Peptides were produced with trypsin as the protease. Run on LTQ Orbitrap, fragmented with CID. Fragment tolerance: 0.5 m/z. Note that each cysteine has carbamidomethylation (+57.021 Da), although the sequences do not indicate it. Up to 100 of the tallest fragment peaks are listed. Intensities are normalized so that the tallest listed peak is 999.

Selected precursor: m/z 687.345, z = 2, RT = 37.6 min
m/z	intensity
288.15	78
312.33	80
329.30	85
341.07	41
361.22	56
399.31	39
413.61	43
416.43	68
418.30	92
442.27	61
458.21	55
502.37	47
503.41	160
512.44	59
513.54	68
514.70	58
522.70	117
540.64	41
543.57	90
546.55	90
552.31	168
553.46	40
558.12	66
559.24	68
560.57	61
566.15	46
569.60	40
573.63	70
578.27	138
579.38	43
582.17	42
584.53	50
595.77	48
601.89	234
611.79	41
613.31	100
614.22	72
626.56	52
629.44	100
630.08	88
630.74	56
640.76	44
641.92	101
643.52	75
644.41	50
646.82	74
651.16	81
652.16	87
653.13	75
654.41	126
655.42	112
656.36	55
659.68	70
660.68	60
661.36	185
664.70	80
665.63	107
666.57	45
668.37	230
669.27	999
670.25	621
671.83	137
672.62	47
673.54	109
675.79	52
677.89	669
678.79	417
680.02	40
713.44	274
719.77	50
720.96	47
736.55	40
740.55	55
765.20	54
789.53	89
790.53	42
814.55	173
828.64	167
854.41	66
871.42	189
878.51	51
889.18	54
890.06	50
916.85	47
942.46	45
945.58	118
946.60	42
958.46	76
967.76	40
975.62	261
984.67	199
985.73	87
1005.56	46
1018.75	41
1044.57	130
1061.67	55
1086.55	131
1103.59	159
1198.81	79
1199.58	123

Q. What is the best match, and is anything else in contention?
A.
#1 GNVQM[+15.9949]DPISQLR: 99%

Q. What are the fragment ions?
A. y3 = 416.43 | y4 = 503.41 | y6 = 713.44 | y7 = 828.64 | y8 = 975.62 | y9 = 1103.59 | y9++ = 552.31 | y10++ = 601.89 | b6 = 661.36 | b8 = 871.42 | b9 = 958.46 | b10 = 1086.55 | b11 = 1199.58 | b8-NH3 = 854.41 | precursor-H2O++ = 677.89

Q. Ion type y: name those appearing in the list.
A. y3, y4, y6, y7, y8, y9 and y10.

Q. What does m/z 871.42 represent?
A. Peak m/z 871.42 -> b8: the first 8 residues (GNVQMDPI), charge 1+.

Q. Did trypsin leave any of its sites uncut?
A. It has none.

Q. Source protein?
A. ATP-dependent DEAD/H RNA helicase, putative (Tb03.48O8.220, Q582X2), residues 1703 to 1714.